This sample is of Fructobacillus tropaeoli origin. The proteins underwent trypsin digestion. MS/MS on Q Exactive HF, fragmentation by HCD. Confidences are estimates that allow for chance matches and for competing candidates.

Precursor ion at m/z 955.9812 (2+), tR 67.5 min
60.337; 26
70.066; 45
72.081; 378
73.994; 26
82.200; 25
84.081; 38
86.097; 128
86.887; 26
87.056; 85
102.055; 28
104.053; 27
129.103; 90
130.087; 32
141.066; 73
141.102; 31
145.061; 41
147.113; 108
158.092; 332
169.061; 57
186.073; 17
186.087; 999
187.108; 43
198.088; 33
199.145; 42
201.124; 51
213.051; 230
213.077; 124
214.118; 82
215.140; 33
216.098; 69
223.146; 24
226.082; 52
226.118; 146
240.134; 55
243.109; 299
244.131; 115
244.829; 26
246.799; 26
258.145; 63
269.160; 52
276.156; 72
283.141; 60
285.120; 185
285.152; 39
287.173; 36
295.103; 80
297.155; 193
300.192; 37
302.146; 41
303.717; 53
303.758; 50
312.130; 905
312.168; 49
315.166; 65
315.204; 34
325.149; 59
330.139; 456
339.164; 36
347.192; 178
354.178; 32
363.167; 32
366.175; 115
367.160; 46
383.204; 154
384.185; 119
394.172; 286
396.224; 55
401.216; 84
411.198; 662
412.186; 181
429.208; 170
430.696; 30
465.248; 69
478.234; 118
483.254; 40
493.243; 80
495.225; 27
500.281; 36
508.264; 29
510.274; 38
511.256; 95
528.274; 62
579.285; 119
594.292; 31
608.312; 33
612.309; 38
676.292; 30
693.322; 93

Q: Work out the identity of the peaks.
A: 147.113 (y1 +K), 276.156 (y2 +E), 347.192 (y3 +A), 478.234 (y4 +M), 579.285 (y5 +T), 693.322 (y6 +N), 186.087 (b2 +NA), 243.109 (b3 +G), 330.139 (b4 +S), 429.208 (b5 +V), 528.274 (b6 +V), 129.103 (y1-18), 130.087 (y1-17), 258.145 (y2-18), 676.292 (y6-17), 169.061 (b2-17), 226.082 (b3-17), 312.130 (b4-18), 411.198 (b5-18), 412.186 (b5-17), 510.274 (b6-18), 511.256 (b6-17), 87.056 (a1), 158.092 (a2), 302.146 (a4), 401.216 (a5), 500.281 (a6), 145.061 (internal-GS), 187.108 (internal-SV), 198.088 (internal-NT-18), 199.145 (internal-VV), 201.124 (internal-VT), 215.140 (internal-TL), 216.098 (internal-NT), 226.118 (internal-GSV-18), 244.131 (internal-GSV), 300.192 (internal-VVT), 315.166 (internal-AGSV), 363.167 (internal-FNT), 72.081 (immonium V), 84.081 (immonium K-17), 86.097 (immonium L/I), 102.055 (immonium E), 104.053 (immonium M)

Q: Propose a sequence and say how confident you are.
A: NAGSVVTLDTLFNTMAEK (confident, 99%)

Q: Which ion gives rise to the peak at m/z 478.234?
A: What appears at m/z 478.234 is y4, namely the last 4 residues (MAEK), charge 1+.

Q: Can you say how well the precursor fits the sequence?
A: The error is +1.2 ppm, given a calculated m/z of 955.9800.

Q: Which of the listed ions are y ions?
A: y1, y2, y3, y4, y5 and y6.

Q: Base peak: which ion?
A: For m/z 186.087, the assignment is b2: the first 2 residues (NA), charge 1+.